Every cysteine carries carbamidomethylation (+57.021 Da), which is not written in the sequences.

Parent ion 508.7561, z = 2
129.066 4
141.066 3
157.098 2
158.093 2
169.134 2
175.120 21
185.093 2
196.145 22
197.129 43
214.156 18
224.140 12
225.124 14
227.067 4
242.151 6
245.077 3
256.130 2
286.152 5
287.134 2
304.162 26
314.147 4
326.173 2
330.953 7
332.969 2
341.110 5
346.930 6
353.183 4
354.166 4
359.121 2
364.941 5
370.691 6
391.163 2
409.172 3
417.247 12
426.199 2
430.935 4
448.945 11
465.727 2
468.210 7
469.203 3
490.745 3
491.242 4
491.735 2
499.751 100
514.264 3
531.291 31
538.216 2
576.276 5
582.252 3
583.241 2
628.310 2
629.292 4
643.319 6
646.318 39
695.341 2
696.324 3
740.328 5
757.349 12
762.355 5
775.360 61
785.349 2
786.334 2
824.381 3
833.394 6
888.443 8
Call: QLEDNIQ[Deamidated]R (confidence 0.99)
Modifications: deamidation on Q7 | Molecular formula: C41H69N13O17 | Monoisotopic mass: 1015.4934 Da | Explained intensity: 70% | Protein: PALM2-AKAP2 fusion protein (PALM2AKAP2, Q9Y2D5) | Residues whose order the peaks leave open: none
Labelled peaks:
precursor-H2O²⁺	499.751
y6	775.360
y5	646.318
y4	531.291
y2	304.162
y1	175.120
a2	214.156
b2-NH3	225.124
b2-H2O	224.140
y3	417.247
y6-H2O	757.349
y7	888.443
b4-H2O	468.210
b2	242.151
int(EDN-H2O)	341.110
y2-H2O	286.152
y5-NH3	629.292
b3-NH3	354.166
b3-H2O	353.183
int(ED-H2O)	227.067
b7-H2O	824.381
b6-NH3	696.324
int(ED)	245.077
b5-H2O	582.252
y4-NH3	514.264
y2-NH3	287.134
int(EDN)	359.121
b5-NH3	583.241
b6-H2O	695.341
y1-NH3	158.093
y5-H2O	628.310

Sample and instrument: Sample: Homo sapiens. Enzymatic digestion was performed using trypsin. Fragmentation used: HCD.